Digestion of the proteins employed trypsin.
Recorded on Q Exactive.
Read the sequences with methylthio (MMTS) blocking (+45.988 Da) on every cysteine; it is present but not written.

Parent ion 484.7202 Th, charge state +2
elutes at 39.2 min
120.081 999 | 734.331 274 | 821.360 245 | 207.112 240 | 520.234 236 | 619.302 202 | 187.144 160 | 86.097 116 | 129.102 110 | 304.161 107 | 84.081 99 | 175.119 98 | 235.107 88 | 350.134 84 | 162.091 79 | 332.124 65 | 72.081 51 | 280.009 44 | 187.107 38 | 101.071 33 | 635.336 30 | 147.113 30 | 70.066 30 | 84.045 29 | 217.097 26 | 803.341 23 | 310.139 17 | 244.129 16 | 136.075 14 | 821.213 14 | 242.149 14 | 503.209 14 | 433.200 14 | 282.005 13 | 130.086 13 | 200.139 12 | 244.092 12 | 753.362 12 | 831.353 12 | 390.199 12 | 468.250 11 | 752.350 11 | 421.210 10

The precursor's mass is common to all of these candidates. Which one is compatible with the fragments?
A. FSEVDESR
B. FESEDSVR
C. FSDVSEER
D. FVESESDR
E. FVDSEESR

Pick C, FSDVSEER. Matched fragment ions of the b and y series: 4 for A, 2 for B, 9 for C, 2 for D and 3 for E.

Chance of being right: 0.99
Peak annotations: immonium V = 72.081, immonium E-H2O = 84.045, immonium F = 120.081, y_1 = 175.119, internal VS = 187.107, a_2 = 207.112, b_2-H2O = 217.097, b_2 = 235.107, y_2 = 304.161, b_3-H2O = 332.124, b_3 = 350.134, y_3 = 433.200, y_4-NH3 = 503.209, y_4 = 520.234, y_5 = 619.302, y_6 = 734.331, y_7 = 821.360